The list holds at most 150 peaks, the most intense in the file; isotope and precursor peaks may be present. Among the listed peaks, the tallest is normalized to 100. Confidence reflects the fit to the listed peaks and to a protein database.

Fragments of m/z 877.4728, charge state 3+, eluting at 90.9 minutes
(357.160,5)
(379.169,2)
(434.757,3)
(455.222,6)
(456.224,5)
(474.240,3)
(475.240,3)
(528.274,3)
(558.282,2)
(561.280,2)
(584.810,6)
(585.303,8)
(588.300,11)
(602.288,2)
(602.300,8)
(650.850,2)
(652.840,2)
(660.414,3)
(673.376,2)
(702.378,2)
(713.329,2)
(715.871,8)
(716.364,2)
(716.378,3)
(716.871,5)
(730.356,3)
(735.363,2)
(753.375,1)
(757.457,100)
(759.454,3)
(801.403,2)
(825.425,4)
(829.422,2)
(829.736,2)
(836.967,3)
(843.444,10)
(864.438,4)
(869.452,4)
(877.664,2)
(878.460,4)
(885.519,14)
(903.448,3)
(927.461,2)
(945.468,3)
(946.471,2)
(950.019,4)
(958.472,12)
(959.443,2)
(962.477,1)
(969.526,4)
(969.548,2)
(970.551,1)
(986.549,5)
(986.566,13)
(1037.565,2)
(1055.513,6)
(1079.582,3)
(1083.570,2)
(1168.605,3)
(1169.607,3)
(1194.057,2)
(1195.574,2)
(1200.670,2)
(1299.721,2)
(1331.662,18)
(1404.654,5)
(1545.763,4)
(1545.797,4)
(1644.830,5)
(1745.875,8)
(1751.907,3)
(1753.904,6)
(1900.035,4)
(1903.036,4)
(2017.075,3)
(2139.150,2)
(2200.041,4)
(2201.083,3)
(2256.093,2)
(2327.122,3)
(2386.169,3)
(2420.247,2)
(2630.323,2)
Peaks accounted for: 660.414 [y_6] | 757.457 [y_7] | 885.519 [y_8] | 986.566 [y_9] | 1200.670 [y_11] | 1299.721 [y_12] | 836.967 [y_15 2+] | 474.240 [b_5] | 602.300 [b_6] | 730.356 [b_7] | 843.444 [b_8] | 958.472 [b_9] | 1055.513 [b_10] | 1168.605 [b_11] | 1331.662 [b_12] | 1545.763 [b_14] | 1644.830 [b_15] | 1745.875 [b_16] | 434.757 [y_8-NH3 2+] | 969.526 [y_9-NH3] | 2139.150 [y_19-H2O] | 357.160 [b_4-H2O] | 713.329 [b_7-NH3] | 825.425 [b_8-H2O] | 588.300 [PIYVD internal] | 1169.607 [b_11 13C]
Top hit: AMATVQQLDPIYVDVTQPSTALLR [almost certain]
Formula: C116H192N30O37S
Calculated mass: 2629.3785 Da
Precursor error: +6.9 ppm
Bond coverage: 14 of 23
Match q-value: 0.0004
Order not shown by the fragments: A1-V5, S19-R24

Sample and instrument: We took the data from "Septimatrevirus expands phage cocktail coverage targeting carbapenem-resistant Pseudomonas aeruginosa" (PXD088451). The digest was prepared with trypsin. Spectrometer: timsTOF HT.